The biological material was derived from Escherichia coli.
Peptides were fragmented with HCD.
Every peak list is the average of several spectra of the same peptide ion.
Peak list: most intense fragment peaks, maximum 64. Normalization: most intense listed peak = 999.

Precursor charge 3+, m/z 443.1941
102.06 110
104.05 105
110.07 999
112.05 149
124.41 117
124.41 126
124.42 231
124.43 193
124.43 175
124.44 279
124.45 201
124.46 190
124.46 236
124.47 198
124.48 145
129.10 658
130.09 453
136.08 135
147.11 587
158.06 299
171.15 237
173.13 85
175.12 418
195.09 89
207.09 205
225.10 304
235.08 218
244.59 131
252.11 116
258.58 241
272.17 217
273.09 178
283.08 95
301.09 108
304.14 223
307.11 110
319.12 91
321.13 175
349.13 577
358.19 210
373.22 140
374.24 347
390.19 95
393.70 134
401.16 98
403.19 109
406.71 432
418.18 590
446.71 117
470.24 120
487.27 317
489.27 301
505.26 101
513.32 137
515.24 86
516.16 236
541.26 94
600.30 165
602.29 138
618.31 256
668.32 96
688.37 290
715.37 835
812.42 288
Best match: PS(ph)HNPPEDGGIK 99%
Mods: phosphorylation on S2 | Calculated mass: 1326.5605 Da | Share of listed intensity explained: 48% | Bonds covered: 6 of 11 | Protein: Phosphoglucomutase (pgm, P36938) | Residues: 145-156 | Organism: Escherichia coli | Order not fixed by the main ion series: P1-N4, G9-I11
Labelled peaks:
y1	147.11
y4	374.24
y5	489.27
y6	618.31
y7	715.37
y7²⁺	358.19
y8	812.42
y8²⁺	406.71
b4	516.16
b4²⁺	258.58
b5²⁺	307.11
y1-H2O	129.10
y1-NH3	130.09
y6-H2O	600.30
b3-H3PO4	304.14
b4-H3PO4	418.18
b5-H3PO4	515.24
int. HN	252.11
E immonium	102.06
H immonium	110.07